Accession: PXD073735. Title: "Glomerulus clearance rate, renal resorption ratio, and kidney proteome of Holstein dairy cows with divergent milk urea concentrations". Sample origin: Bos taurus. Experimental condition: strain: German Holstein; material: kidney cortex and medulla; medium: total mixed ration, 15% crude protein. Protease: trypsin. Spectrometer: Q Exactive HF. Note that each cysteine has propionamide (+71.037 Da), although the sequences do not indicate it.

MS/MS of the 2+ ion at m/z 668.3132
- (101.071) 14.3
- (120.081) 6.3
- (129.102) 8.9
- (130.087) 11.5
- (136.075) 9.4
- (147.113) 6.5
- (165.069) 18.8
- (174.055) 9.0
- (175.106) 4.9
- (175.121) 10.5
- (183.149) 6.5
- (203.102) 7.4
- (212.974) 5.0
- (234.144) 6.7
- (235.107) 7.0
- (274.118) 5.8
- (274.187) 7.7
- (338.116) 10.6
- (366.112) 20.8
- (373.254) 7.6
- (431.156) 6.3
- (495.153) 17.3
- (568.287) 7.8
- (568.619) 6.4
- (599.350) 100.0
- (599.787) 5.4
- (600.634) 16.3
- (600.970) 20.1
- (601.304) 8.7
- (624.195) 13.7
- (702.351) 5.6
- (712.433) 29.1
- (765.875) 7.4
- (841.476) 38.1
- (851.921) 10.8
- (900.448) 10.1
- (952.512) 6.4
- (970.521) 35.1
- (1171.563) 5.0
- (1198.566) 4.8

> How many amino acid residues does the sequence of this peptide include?
Residues: 10.

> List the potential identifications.
M[+15.9949]W[+31.9898]EELPEVVR
Confidence in the match: 90%

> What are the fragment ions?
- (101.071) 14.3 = unassigned
- (120.081) 6.3 = unassigned
- (129.102) 8.9 = unassigned
- (130.087) 11.5 = unassigned
- (136.075) 9.4 = unassigned
- (147.113) 6.5 = unassigned
- (165.069) 18.8 = unassigned
- (174.055) 9.0 = unassigned
- (175.106) 4.9 = unassigned
- (175.121) 10.5 = y1
- (183.149) 6.5 = unassigned
- (203.102) 7.4 = unassigned
- (212.974) 5.0 = unassigned
- (234.144) 6.7 = unassigned
- (235.107) 7.0 = unassigned
- (274.118) 5.8 = unassigned
- (274.187) 7.7 = y2
- (338.116) 10.6 = a2
- (366.112) 20.8 = b2
- (373.254) 7.6 = y3
- (431.156) 6.3 = b3-CH4SO
- (495.153) 17.3 = b3
- (568.287) 7.8 = unassigned
- (568.619) 6.4 = unassigned
- (599.350) 100.0 = y5
- (599.787) 5.4 = unassigned
- (600.634) 16.3 = unassigned
- (600.970) 20.1 = unassigned
- (601.304) 8.7 = unassigned
- (624.195) 13.7 = b4
- (702.351) 5.6 = unassigned
- (712.433) 29.1 = y6
- (765.875) 7.4 = unassigned
- (841.476) 38.1 = y7
- (851.921) 10.8 = unassigned
- (900.448) 10.1 = unassigned
- (952.512) 6.4 = y8-H2O
- (970.521) 35.1 = y8
- (1171.563) 5.0 = y9-NH3
- (1198.566) 4.8 = unassigned

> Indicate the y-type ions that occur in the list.
y1, y2, y3, y5, y6, y7 and y8.

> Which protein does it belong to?
D-beta-hydroxybutyrate dehydrogenase, mitochondrial (BDH1, Q02337), residues 261 to 270.